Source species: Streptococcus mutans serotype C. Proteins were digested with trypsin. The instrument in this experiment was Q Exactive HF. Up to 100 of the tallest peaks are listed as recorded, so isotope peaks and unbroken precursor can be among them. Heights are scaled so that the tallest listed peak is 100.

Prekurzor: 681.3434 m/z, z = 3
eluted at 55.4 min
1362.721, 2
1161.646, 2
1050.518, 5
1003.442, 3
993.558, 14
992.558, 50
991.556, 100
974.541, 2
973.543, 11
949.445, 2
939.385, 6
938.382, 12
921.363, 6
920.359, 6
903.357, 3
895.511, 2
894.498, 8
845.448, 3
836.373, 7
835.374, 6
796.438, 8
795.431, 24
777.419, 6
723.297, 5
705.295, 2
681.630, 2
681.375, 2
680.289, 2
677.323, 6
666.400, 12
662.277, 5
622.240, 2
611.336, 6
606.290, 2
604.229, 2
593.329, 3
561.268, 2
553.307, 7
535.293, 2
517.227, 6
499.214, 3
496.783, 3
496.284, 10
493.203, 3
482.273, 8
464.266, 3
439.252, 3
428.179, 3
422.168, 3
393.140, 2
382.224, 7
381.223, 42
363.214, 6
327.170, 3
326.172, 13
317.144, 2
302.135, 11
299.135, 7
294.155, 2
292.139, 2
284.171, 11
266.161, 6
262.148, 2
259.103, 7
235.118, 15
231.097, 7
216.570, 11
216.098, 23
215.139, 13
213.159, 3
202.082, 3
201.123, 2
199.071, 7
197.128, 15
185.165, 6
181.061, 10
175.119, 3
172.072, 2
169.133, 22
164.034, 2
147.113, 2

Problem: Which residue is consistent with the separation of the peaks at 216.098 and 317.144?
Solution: For a gap of 101.046, the match is threonine (T), with residue mass 101.048.

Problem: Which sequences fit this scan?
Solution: SQTEAYSNGIPVELATPHK
Confidence: firm

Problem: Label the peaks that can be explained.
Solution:
mz,ion
147.113,y1
169.133,int. PV-CO
172.072,int. NG
197.128,int. PV
199.071,b2-NH3
202.082,int. SN
216.098,b2
231.097,int. TE
235.118,int. PH
259.103,int. SNG
266.161,y2-H2O
284.171,y2
299.135,b3-H2O
302.135,int. TEA
317.144,b3
326.172,int. PVE
363.214,y3-H2O
381.223,y3
382.224,y3 iso1
422.168,int. YSNG
428.179,b4-H2O
439.252,int. IPVE
464.266,y4-H2O
482.273,y4
496.284,y9++
496.783,y9++ iso1
499.214,b5-H2O
517.227,b5
535.293,y5-H2O
553.307,y5
611.336,int. PVELAT
662.277,b6-H2O
666.400,y6
777.419,y7-H2O
795.431,y7
796.438,y7 iso1
894.498,y8
920.359,b9-H2O
921.363,b9-H2O iso1
938.382,b9
939.385,b9 iso1
973.543,y9-H2O
974.541,y9-H2O iso1
991.556,y9
992.558,y9 iso1
993.558,y9 iso2
1161.646,y11
1362.721,y13

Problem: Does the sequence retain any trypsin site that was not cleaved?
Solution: No.

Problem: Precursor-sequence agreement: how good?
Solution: Against the calculated m/z of 681.3445, the error is -1.6 ppm.